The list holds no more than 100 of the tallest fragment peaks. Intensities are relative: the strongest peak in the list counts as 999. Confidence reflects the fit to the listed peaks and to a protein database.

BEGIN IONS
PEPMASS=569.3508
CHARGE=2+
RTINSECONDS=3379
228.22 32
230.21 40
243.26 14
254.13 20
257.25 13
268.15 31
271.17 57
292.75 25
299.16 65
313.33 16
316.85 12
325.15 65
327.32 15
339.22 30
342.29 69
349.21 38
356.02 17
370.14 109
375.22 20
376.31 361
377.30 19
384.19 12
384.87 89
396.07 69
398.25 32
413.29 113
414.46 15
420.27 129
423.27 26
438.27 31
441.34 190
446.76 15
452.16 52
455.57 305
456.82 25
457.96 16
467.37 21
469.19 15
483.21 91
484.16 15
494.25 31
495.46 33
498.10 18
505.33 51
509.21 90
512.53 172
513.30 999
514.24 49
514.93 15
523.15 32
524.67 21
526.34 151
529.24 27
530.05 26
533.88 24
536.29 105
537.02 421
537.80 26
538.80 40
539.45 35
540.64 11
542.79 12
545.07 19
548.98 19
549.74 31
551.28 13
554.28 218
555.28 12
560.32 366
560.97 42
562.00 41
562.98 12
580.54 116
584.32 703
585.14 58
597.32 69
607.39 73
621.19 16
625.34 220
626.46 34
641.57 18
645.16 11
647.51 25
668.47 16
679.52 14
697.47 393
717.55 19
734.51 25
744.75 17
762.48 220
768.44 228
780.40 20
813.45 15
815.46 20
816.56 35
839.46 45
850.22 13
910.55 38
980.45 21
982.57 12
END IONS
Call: QIQAALHK(tmt) (confidence 50%); else QLQAALHK(tmt) (confidence 50%)
These differ only by I and L, which have the same mass.
Precursor neutral mass: 1136.687 Da
Fragment matches (best match): a3 at 342.29 | y4(2+) at 349.21 | b3 at 370.14 | y1 at 376.31 | y1 isotope at 377.30 | y5(2+) at 384.87 | a4 at 413.29 | b4-18 at 423.27 | b4 at 441.34 | b5-18 at 494.25 | y7(2+) at 505.33 | y2 at 513.30 | y2 isotope at 514.24 | parent-18(2+) at 560.32 | b6-18 at 607.39 | b6 at 625.34 | y3 at 626.46 | y4 at 697.47 | b7 at 762.48 | y5 at 768.44

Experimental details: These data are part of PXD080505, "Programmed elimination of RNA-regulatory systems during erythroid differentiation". Species listed for the study: Homo sapiens and Mus musculus. The sample: material: sorted blood reticulocytes; method: TMT multiplexed, SPS-MS3 with FAIMS; fraction: BPRP fraction 02. Proteins were subjected to digestion with trypsin. Note that fragmentation was by CID. Fragments were measured at unit resolution, so match them within 0.5 m/z.